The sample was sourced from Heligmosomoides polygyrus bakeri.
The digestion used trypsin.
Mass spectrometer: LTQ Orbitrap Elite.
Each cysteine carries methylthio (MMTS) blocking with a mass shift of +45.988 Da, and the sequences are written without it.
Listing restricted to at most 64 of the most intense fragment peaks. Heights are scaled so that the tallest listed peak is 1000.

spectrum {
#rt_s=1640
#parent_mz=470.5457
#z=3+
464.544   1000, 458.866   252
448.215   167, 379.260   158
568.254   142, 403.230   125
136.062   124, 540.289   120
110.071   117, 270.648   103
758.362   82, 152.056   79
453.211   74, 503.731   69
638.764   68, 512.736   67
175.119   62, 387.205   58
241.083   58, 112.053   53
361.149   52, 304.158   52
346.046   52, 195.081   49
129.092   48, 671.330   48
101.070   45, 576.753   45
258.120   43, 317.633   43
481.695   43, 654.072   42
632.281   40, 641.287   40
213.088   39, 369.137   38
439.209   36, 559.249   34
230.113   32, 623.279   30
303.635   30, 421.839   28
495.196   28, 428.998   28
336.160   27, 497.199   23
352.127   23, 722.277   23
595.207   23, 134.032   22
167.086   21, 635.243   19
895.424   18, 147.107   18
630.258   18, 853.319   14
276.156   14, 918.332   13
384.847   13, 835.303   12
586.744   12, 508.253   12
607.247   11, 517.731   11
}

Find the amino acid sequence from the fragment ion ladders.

A neutral mass of 1408.615 Da follows from the precursor at m/z 470.5457 with charge 3+.

For the y series, read from the C-terminus and start from water plus a proton (19.018):
y1 175.119: +156.101 = R
y2 304.158: +129.039 = E
y3 403.230: +99.072 = V
y4 540.289: +137.059 = H
y5 671.330: +131.041 = M
y6 758.362: +87.032 = S
y7 895.424: +137.062 = H
From: last y ion; to: whole peptide (MH+); difference: 514.20 = an unassigned stretch

Putting the steps together: (514.20 Da)HSMHVER. This is not a full sequence.

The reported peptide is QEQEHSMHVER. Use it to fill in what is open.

514.20 = QEQE (calculated 514.202)
Peptide mass: 1408.615 Da (calculated).

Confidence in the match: 99%
Marked peaks:
mz,ion
101.070,a1
110.071,imm. H
175.119,y1
230.113,a2
241.083,b2-NH3
270.648,y4²⁺
304.158,y2
317.633,b5-H2O²⁺
361.149,b6-H2O²⁺
369.137,b3-NH3
384.847,y9³⁺
403.230,y3
439.209,y7-H2O²⁺
448.215,y7²⁺
464.544,precursor-H2O³⁺
495.196,b8-H2O²⁺
497.199,b4-H2O
503.731,y8-H2O²⁺
512.736,y8²⁺
540.289,y4
568.254,y9-NH3²⁺
632.281,y10-H2O²⁺
635.243,b5-NH3
641.287,y10²⁺
671.330,y5
722.277,b6-NH3
758.362,y6
853.319,b7-NH3
895.424,y7